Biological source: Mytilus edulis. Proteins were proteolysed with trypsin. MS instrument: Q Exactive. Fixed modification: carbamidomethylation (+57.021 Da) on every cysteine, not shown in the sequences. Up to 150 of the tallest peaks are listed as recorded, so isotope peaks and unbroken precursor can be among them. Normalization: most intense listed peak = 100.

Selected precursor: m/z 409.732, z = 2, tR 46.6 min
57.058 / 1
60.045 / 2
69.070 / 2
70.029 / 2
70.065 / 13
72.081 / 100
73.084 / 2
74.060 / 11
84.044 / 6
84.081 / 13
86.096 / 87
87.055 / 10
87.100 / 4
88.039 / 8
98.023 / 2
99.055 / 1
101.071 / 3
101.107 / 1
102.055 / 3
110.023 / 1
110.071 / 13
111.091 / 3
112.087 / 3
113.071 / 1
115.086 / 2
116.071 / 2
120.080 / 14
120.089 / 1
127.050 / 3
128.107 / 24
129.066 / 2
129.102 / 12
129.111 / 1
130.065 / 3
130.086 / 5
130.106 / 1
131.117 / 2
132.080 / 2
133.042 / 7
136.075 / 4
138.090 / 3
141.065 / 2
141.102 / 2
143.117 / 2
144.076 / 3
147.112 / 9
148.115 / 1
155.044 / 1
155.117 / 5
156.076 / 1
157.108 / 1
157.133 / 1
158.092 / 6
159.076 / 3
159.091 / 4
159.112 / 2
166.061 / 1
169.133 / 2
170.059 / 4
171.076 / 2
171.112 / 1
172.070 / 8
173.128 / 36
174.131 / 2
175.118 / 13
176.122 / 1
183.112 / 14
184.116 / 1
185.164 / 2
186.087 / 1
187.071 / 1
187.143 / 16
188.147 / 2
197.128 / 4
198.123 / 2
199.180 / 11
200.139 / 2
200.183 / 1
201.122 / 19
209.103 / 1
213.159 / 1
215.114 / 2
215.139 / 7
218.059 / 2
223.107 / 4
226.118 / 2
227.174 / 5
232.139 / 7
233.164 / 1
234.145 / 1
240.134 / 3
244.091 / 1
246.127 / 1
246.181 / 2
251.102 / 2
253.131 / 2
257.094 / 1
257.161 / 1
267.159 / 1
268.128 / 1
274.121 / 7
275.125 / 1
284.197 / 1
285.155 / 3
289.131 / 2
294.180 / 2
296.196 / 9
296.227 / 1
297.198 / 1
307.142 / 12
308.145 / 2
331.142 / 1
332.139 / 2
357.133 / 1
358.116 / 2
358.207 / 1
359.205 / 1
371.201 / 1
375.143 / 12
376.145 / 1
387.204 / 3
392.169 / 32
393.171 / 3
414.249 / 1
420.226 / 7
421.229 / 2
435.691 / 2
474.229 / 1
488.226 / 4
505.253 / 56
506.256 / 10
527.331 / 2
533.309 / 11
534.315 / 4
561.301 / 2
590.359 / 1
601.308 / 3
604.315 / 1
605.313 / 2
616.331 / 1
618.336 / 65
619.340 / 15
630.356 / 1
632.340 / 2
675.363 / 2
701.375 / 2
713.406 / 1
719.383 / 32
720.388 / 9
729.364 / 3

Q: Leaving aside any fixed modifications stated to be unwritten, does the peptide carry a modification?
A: Negative.

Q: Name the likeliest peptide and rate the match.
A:
1. VTLLCGR [99%]

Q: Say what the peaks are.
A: 72.081 (immonium V) | 86.096 (immonium L/I) | 618.336 (y5) | 505.253 (y4) | 173.128 (a2) | 719.383 (y6) | 392.169 (y3) | 201.122 (b2) | 187.143 (internal TL-CO) | 619.340 (y5 iso1) | 183.112 (b2-H2O) | 175.118 (y1) | 375.143 (y3-NH3) | 199.180 (internal LL-CO) | 74.060 (immonium T) | 506.256 (y4 iso1) | 296.196 (b3-H2O) | 720.388 (y6 iso1) | 133.042 (immonium C(cam)) | 274.121 (internal LC) | 215.139 (internal TL) | 232.139 (y2) | 158.092 (y1-NH3) | 227.174 (internal LL) | 488.226 (y4-NH3) | 197.128 (internal TL-H2O) | 87.100 (immonium L/I iso1) | 393.171 (y3 iso1) | 112.087 (immonium R-NH3) | 601.308 (y5-NH3) | 387.204 (internal LLC) | 73.084 (immonium V iso1) | 701.375 (y6-H2O) | 174.131 (a2 iso1) | 218.059 (internal CG) | 253.131 (y4(2+)) | 215.114 (y2-NH3) | 188.147 (internal TL-CO iso1) | 246.127 (internal LC-CO) | 297.198 (b3-H2O iso1) | 376.145 (y3-NH3 iso1) | 157.108 (y1-H2O) | 176.122 (y1 iso1) | 275.125 (internal LC iso1) | 331.142 (internal LCG) | 184.116 (b2-H2O iso1) | 200.183 (internal LL-CO iso1)